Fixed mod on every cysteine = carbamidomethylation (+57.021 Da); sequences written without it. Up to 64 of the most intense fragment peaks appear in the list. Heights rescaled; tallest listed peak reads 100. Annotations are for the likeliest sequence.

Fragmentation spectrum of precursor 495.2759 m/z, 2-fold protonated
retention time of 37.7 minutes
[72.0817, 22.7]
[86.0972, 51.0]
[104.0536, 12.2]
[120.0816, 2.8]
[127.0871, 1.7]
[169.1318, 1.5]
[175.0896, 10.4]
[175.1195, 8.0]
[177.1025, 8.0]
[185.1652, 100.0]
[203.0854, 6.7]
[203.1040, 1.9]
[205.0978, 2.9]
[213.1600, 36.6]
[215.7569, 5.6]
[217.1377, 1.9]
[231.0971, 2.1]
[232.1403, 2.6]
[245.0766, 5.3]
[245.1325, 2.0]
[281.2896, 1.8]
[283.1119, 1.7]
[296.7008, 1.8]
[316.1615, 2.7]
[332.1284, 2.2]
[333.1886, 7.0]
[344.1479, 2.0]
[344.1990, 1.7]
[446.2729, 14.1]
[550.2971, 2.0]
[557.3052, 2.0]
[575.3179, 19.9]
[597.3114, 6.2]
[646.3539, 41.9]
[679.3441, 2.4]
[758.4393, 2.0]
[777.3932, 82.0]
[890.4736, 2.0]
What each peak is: y1+ 175.1195, y2+ 232.1403, y3+ 333.1886, y4+ 446.2729, y5+ 575.3179, y6+ 646.3539, y7+ 777.3932, y8+ 890.4736, b2+ 213.1600, b3+ 344.1990, y3-NH3+ 316.1615, y5-H2O+ 557.3052, a2+ 185.1652, int MA-CO 175.0896, int MA 203.0854, int IM-CO 217.1377, int IM 245.1325, int MAE 332.1284, immonium V 72.0817, immonium L/I 86.0972, immonium M 104.0536
Best candidate: VIMAELTGR, 0.99
Mods: none
Theoretical neutral mass: 988.5376 Da
Matched intensity: 89%
Bond coverage: 8 of 8
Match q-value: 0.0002
Order not shown by the fragments: none

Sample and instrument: Bead-beating extraction, short SDS-PAGE band, reduction and alkylation, trypsin digestion; nanoLC on C18, 60 min gradient, Q Exactive HF data-dependent top20. Sample details: organism: biofilm bacterial community (Sphingomonas, Caulobacter, Acidovorax); material: biofilm scraped from pool wall; setting: storage pool for radioactive materials in a nuclear facility. Peptides were produced with trypsin as the protease. Data were collected on Q Exactive HF.